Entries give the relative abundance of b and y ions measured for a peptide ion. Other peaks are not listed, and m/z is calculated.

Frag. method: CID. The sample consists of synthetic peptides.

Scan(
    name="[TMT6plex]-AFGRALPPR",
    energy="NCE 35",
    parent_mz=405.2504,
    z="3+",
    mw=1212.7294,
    productMz=[175.119, 185.116, 241.658, 272.172, 301.207, 331.203, 355.227, 366.721, 369.224, 383.738, 423.263, 448.276, 457.272, 471.790, 482.309, 505.297, 520.316, 553.346],
    abundance=[24, 7, 1, 8, 11, 96, 3, 21, 72, 4, 100, 13, 16, 34, 27, 19, 32, 46],
    ion=["y1", "y3^2", "y4^2", "y2", "b1", "b4^2", "y6^2", "b5^2", "y3", "y7^2", "b6^2", "b2", "y8^2", "b7^2", "y4", "b3", "b8^2", "y5"]
)

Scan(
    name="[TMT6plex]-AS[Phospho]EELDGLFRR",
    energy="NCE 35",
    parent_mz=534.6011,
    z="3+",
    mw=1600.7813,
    productMz=[175.119, 296.190, 301.207, 324.701, 331.220, 382.214, 438.756, 468.206, 478.288, 503.277, 567.799, 591.373, 597.248, 648.394, 651.298, 714.342, 726.291, 839.375, 954.402],
    abundance=[5, 1, 2, 100, 1, 4, 31, 3, 6, 31, 17, 1, 3, 2, 2, 10, 8, 2, 14],
    ion=["y1", "y4^2", "b1", "y5^2", "y2", "y6^2", "y7^2", "b2", "y3", "y8^2", "y9^2", "y4", "b3", "y5", "y10^2", "b10^2", "b4", "b5", "b6"]
)

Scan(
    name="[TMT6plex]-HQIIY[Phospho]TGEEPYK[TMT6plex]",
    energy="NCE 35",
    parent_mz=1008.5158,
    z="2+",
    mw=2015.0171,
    productMz=[367.229, 376.276, 476.253, 495.288, 539.339, 608.372, 626.302, 636.392, 648.292, 690.824, 704.834, 721.456, 765.434, 825.405, 894.477, 951.498, 964.485, 1052.546, 1065.533, 1122.555, 1251.597, 1295.576, 1380.640, 1408.660, 1477.693, 1521.744, 1640.756],
    abundance=[13, 26, 2, 35, 7, 38, 1, 100, 7, 2, 3, 33, 30, 2, 11, 34, 36, 27, 6, 5, 29, 30, 78, 30, 2, 21, 11],
    ion=["b1", "y1", "y6^2", "b2", "y2", "b3", "b8^2", "y3", "y8^2", "b9^2", "y9^2", "b4", "y4", "y11^2", "y5", "y6", "b5", "y7", "b6", "b7", "b8", "y8", "b9", "y9", "b10", "y10", "b11"]
)

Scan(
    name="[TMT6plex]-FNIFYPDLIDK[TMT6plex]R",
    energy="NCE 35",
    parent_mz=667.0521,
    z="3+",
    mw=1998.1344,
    productMz=[266.692, 324.206, 377.239, 437.290, 491.282, 532.377, 543.329, 604.366, 624.861, 647.404, 698.395, 751.434, 754.937, 760.488, 811.959, 873.572, 913.019, 914.497, 1085.652, 1126.577, 1239.661, 1467.772],
    abundance=[71, 2, 5, 100, 4, 6, 6, 9, 4, 2, 9, 12, 3, 1, 11, 2, 8, 20, 3, 30, 1, 16],
    ion=["y2^2", "y3^2", "b1", "y5^2", "b2", "y2", "y7^2", "b3", "y8^2", "y3", "y9^2", "b4", "y10^2", "y4", "y11^2", "y5", "b11^2", "b5", "y7", "b7", "b8", "b10"]
)

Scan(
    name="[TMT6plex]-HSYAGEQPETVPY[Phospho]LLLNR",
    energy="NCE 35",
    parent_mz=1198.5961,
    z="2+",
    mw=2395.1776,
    productMz=[367.229, 402.246, 454.261, 515.330, 584.810, 617.324, 628.414, 665.317, 688.362, 714.852, 745.383, 761.887, 826.408, 854.919, 871.444, 874.426, 884.893, 890.438, 941.435, 968.497, 971.969, 997.977, 1002.484, 1015.485, 1054.519, 1067.565, 1099.537, 1111.540, 1168.613, 1228.580, 1297.655, 1329.627, 1394.708, 1428.696, 1651.809, 1708.831, 1768.778, 1779.868, 1881.862, 1942.931, 1994.946],
    abundance=[5, 3, 9, 7, 1, 9, 7, 1, 16, 4, 9, 2, 1, 3, 10, 36, 3, 5, 3, 100, 5, 6, 75, 5, 6, 21, 9, 4, 34, 17, 13, 10, 45, 50, 1, 7, 2, 4, 2, 1, 2],
    ion=["b1", "y3", "b2", "y4", "y9^2", "b3", "y5", "b10^2", "b4", "b11^2", "b5", "y12^2", "y13^2", "y14^2", "y6", "b6", "b13^2", "y15^2", "b14^2", "y7", "y16^2", "b15^2", "b7", "y17^2", "b16^2", "y8", "b8", "b17^2", "y9", "b9", "y10", "b10", "y11", "b11", "y13", "y14", "b13", "y15", "b14", "y16", "b15"]
)

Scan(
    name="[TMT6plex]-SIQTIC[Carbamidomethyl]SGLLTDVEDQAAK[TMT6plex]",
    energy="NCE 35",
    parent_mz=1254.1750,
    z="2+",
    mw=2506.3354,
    productMz=[376.276, 430.286, 447.313, 518.350, 558.345, 603.314, 646.409, 659.393, 659.856, 716.398, 744.909, 761.435, 772.477, 890.478, 932.507, 975.506, 989.547, 1019.539, 1039.536, 1076.561, 1096.078, 1104.573, 1189.645, 1205.621, 1302.729, 1318.705, 1403.777, 1431.789, 1488.811, 1518.803, 1575.843, 1617.872, 1735.873, 1746.915, 1848.957, 1861.941, 1950.005, 1990.000],
    abundance=[21, 18, 15, 16, 34, 1, 69, 62, 7, 1, 3, 28, 46, 34, 46, 9, 100, 51, 3, 26, 7, 38, 68, 81, 53, 49, 37, 28, 38, 93, 49, 25, 88, 22, 38, 76, 25, 10],
    ion=["y1", "b2", "y2", "y3", "b3", "y9^2", "y4", "b4", "y10^2", "y11^2", "y12^2", "y5", "b5", "y6", "b6", "y16^2", "y7", "b7", "y17^2", "b8", "y18^2", "y8", "b9", "y9", "b10", "y10", "b11", "y11", "y12", "b12", "y13", "b13", "y14", "b14", "y15", "b15", "y16", "b16"]
)

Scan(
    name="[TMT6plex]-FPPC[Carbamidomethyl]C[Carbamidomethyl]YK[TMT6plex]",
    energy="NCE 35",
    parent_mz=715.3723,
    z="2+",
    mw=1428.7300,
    productMz=[376.276, 377.239, 430.204, 474.291, 478.730, 527.257, 539.339, 699.370, 859.400, 956.453, 1053.506, 1054.469],
    abundance=[7, 41, 4, 3, 14, 90, 6, 7, 7, 12, 100, 43],
    ion=["y1", "b1", "y4^2", "b2", "y5^2", "y6^2", "y2", "y3", "y4", "y5", "y6", "b6"]
)

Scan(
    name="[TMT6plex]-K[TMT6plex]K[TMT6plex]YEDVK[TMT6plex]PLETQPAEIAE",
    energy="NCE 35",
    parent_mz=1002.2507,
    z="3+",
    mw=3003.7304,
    productMz=[587.428, 618.900, 629.314, 676.413, 777.932, 904.576, 953.103, 1009.645, 1074.166, 1124.690, 1188.719, 1197.600, 1272.764, 1337.285, 1351.819, 1393.827, 1653.926],
    abundance=[3, 5, 8, 54, 5, 32, 100, 5, 16, 11, 97, 5, 11, 27, 8, 5, 5],
    ion=["b1", "b4^2", "y6", "b5^2", "y12^2", "b7^2", "b8^2", "b9^2", "b10^2", "b11^2", "b12^2", "y11", "b14^2", "b15^2", "b5", "b16^2", "y13"]
)

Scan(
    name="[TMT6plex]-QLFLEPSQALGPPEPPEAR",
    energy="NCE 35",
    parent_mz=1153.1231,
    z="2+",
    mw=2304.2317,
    productMz=[358.229, 471.313, 472.251, 569.304, 618.381, 731.465, 795.400, 860.508, 892.452, 949.474, 957.561, 1044.593, 1062.558, 1133.595, 1172.651, 1243.688, 1261.654, 1348.686, 1356.772, 1413.794, 1445.738, 1510.847, 1574.781, 1687.865, 1736.942, 1834.933, 1931.048, 1948.017],
    abundance=[12, 17, 3, 49, 33, 32, 4, 80, 25, 29, 3, 3, 9, 7, 5, 11, 3, 3, 22, 23, 100, 1, 25, 18, 29, 14, 1, 9],
    ion=["b1", "b2", "y4", "y5", "b3", "b4", "y7", "b5", "y8", "y9", "b6", "b7", "y10", "y11", "b8", "b9", "y12", "y13", "b10", "b11", "y14", "b12", "y15", "y16", "b14", "y17", "b16", "y18"]
)

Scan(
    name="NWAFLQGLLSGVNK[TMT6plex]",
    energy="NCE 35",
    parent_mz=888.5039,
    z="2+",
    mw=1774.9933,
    productMz=[301.130, 372.167, 376.276, 480.308, 490.319, 519.235, 572.848, 589.387, 629.390, 632.319, 646.409, 702.924, 733.441, 738.443, 760.378, 817.399, 831.482, 846.525, 930.483, 959.609, 1016.630, 1043.567, 1130.599, 1144.689, 1187.621, 1257.773, 1286.689, 1400.732, 1404.841, 1475.878],
    abundance=[3, 9, 100, 1, 29, 3, 2, 6, 2, 4, 25, 1, 35, 2, 5, 4, 4, 28, 6, 6, 17, 8, 8, 8, 2, 5, 7, 5, 2, 2],
    ion=["b2", "b3", "y1", "y7^2", "y2", "b4", "y9^2", "y3", "y10^2", "b5", "y4", "y11^2", "y5", "y12^2", "b6", "b7", "y13^2", "y6", "b8", "y7", "y8", "b9", "b10", "y9", "b11", "y10", "b12", "b13", "y11", "y12"]
)